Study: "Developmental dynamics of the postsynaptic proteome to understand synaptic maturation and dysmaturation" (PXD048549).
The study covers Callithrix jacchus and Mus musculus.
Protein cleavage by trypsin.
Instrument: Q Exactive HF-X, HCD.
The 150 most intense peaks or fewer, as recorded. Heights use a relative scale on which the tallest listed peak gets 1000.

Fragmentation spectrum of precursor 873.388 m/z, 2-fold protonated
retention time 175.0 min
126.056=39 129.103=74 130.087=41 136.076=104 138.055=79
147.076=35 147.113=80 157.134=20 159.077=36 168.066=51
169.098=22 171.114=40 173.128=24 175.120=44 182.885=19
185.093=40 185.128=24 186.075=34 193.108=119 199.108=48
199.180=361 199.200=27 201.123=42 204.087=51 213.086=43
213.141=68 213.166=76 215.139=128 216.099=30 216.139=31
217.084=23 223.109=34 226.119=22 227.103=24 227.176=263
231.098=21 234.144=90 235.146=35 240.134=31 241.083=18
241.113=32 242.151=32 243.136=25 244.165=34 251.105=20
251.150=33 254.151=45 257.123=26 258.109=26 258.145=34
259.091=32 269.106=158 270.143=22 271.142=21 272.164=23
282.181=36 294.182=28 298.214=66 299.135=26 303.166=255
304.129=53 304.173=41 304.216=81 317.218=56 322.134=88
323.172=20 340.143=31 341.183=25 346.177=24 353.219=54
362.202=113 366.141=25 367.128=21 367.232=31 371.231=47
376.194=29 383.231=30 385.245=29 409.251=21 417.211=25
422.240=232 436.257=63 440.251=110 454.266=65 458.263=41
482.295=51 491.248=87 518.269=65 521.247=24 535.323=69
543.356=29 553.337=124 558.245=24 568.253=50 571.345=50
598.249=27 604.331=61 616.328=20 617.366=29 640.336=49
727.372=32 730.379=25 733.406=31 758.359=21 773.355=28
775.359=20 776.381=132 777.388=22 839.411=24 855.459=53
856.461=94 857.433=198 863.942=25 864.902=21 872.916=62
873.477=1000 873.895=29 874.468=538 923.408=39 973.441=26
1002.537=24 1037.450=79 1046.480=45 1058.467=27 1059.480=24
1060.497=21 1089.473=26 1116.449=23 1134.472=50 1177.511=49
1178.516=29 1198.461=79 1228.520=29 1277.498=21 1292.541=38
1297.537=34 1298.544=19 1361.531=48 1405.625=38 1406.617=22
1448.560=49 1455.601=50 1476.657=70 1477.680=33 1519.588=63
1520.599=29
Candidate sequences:
1. LIASYC[+58.0055]NM[+15.9949]GDIEGASK - 99%
Modified residues: carboxymethylation on C6 and oxidation on M8
Calculated mass: 1744.7648 Da
Share of listed intensity explained: 25%
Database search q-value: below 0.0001
Source protein: Leucine-rich PPR motif-containing protein, mitochondrial (LRPPRC, F6X7P6)
Taxon: Callithrix jacchus
Peaks accounted for: 129.103 is y1-18 | 130.087 is y1-17 | 136.076 is immonium Y | 147.113 is y1 | 199.180 is a2 | 216.099 is int(GAS) | 227.176 is b2 | 234.144 is y2 | 235.146 is y2 13C | 258.109 is int(EGA) | 298.214 is b3 | 362.202 is y4 | 367.232 is b4-18 | 385.245 is b4 | 491.248 is y5 | 604.331 is y6 | 758.359 is y8-18 | 776.381 is y8 | 777.388 is y8 13C | 923.408 is y9 | 1037.450 is y10 | 1134.472 is y11-64 | 1198.461 is y11 | 1297.537 is y12-64 | 1298.544 is y12-64 13C | 1361.531 is y12 | 1448.560 is y13 | 1455.601 is y14-64 | 1519.588 is y14 | 1520.599 is y14 13C